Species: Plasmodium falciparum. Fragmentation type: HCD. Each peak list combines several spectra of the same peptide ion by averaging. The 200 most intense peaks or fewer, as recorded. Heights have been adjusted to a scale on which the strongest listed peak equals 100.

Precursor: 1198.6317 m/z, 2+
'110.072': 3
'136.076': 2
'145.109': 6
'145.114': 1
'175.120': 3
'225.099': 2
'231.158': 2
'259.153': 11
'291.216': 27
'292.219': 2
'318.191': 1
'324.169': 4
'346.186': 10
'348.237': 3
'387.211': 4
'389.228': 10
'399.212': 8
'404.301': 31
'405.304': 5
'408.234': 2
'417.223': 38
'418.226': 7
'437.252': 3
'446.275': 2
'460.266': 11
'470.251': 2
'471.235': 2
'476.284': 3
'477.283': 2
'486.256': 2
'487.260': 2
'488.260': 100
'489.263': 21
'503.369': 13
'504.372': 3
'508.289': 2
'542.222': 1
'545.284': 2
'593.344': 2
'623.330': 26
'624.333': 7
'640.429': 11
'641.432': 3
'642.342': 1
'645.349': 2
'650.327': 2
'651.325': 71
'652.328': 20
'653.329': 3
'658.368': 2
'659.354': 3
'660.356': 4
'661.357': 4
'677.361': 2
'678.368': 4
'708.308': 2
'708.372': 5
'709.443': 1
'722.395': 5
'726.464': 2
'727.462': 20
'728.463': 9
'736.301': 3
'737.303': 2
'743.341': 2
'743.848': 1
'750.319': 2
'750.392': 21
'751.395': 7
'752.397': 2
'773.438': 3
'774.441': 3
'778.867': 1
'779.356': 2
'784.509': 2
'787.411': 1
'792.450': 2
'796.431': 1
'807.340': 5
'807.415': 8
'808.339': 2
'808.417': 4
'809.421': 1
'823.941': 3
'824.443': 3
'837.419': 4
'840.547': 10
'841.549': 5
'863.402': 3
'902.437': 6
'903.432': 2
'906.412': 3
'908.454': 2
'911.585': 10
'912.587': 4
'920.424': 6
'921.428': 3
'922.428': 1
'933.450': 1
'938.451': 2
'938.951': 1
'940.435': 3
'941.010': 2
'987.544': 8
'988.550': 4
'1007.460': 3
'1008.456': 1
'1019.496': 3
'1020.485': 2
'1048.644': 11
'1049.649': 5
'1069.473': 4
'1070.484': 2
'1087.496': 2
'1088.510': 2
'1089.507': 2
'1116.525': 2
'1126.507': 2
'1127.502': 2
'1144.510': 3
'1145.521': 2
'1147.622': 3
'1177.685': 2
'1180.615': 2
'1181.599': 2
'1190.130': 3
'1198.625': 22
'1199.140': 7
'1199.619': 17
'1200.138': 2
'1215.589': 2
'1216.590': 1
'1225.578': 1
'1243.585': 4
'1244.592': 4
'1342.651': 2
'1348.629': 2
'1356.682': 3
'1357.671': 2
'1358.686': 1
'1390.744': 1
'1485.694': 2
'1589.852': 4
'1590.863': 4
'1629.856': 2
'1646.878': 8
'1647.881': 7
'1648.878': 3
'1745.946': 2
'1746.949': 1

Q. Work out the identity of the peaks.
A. 291.216 y1 +K[+144.1021], 404.301 y2 +L, 503.369 y3 +V, 640.429 y4 +H, 727.462 y5 +S, 840.547 y6 +I, 911.585 y7 +A, 1048.644 y8 +H, 1177.685 y9 +E, 1589.852 y13, 1646.878 y14 +G, 823.941 y14²⁺, 1745.946 y15 +V, 259.153 b1 +[+144.1021]-N, 346.186 b2 +S, 417.223 b3 +A, 488.260 b4 +A, 651.325 b5 +Y, 750.392 b6 +V, 807.415 b7 +G, 1348.629 b12, 1485.694 b13 +H, 743.341 b13²⁺, 778.867 b14²⁺ +A, 1629.856 y14-NH3, 399.212 b3-H2O, 470.251 b4-H2O, 471.235 b4-NH3, 1088.510 b10-NH3, 938.451 b17-H2O²⁺, 231.158 a1, 318.191 a2, 389.228 a3, 460.266 a4, 623.330 a5, 722.395 a6, 1190.130 p-NH3²⁺, 1198.625 p²⁺, 225.099 internal SH, 324.169 internal SHV, 437.252 internal ISHV, 542.222 internal PSNNE, 110.072 imm. H, 136.076 imm. Y, 145.109 intact tag, 292.219 y1 isotope, 405.304 y2 isotope, 418.226 b3 isotope, 489.263 b4 isotope, 504.372 y3 isotope, 624.333 a5 isotope, 641.432 y4 isotope, 652.328 b5 isotope, 653.329 b5 2nd isotope, 728.463 y5 isotope, 743.848 b13²⁺ isotope, 751.395 b6 isotope, 752.397 b6 2nd isotope, 808.417 b7 isotope, 809.421 b7 2nd isotope, 824.443 y14²⁺ isotope, 841.549 y6 isotope, 912.587 y7 isotope, 938.951 b17-H2O²⁺ isotope, 1049.649 y8 isotope, 1089.507 b10-NH3 isotope, 1199.140 p²⁺ isotope, 1590.863 y13 isotope, 1647.881 y14 isotope, 1648.878 y14 2nd isotope, 1746.949 y15 isotope

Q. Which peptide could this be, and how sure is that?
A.
#1 [+144.1021]-NSAAYVGPSNNEHAISHVLK[+144.1021], probability 99%

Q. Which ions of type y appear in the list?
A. y1, y2, y3, y4, y5, y6, y7, y8, y9, y13, y14 and y15.

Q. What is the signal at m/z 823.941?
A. m/z 823.941 is y14²⁺: the last 14 residues (GPSNNEHAISHVLK), charge 2+.